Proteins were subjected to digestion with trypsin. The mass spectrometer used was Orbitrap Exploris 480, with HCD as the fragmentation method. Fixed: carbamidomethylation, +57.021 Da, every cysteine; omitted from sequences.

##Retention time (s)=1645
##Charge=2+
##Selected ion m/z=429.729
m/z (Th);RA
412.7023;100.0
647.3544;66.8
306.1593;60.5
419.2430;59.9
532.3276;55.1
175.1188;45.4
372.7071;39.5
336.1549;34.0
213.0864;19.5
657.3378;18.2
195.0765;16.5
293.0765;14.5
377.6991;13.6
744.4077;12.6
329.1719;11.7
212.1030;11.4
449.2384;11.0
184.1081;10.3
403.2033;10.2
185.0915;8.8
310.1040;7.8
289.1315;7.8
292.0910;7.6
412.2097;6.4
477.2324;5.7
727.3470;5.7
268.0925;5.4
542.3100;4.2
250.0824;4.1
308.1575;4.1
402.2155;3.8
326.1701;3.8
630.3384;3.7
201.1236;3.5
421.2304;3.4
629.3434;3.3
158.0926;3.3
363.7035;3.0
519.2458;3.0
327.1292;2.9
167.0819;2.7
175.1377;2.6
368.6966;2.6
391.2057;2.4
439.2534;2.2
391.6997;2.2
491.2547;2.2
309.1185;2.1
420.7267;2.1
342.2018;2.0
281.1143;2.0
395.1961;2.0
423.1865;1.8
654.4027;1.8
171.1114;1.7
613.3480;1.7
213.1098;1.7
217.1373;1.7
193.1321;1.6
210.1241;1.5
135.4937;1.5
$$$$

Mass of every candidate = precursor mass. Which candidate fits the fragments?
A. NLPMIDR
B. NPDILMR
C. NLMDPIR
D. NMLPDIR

B

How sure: confident, 99%
What each peak is: y1-NH3 158.09 | y1 175.12 | a2 184.11 | internal PD-CO 185.09 | b2-NH3 195.08 | b2 212.10 | internal PD 213.09 | y2-NH3 289.13 | y2 306.16 | b3-H2O 309.12 | b3-NH3 310.10 | internal PDI 326.17 | b3 327.13 | internal DIL 342.20 | y6-H2O++ 363.70 | y6++ 372.71 | y3-NH3 402.22 | y3 419.24 | prec-H2O++ 420.73 | b4-NH3 423.19 | internal PDIL 439.25 | y4 532.33 | y5-H2O 629.34 | y5 647.35 | y6 744.41